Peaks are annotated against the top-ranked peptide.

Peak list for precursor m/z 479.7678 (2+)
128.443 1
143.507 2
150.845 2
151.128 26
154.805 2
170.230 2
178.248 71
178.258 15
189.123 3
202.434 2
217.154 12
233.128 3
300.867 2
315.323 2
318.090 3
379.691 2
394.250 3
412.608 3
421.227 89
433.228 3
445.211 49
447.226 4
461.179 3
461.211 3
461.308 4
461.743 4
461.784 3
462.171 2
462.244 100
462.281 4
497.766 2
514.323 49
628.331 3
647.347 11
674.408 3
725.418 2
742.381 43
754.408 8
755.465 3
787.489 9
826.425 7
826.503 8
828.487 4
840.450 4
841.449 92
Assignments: 217.154 y(2)+ +VV, 514.323 y(5)+ +PSI, 445.211 b(4)+, 742.381 b(7)+ +PSI, 841.449 b(8)+ +V
Hits:
#1 SPM[Oxidation]IPSIVV (highly likely, 90%)
Modifications: oxidation on M3
Formula: C43H75N9O13S
Precursor mass error: +0.6 ppm
Share of listed intensity explained: 36%
Backbone bonds with an ion: 3 of 8
Source protein: Rac GTPase-activating protein 1 (RACGAP1, Q9H0H5)
Location: 359-367
Taxon: Homo sapiens
Precursor neutral mass: 957.521 Da

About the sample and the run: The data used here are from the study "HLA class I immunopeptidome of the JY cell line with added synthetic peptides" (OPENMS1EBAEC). The biological source of the sample is Homo sapiens. Experimental condition: strain: JY cell line. Enzyme field: none; sample not digested. Peptide fragmentation: CID.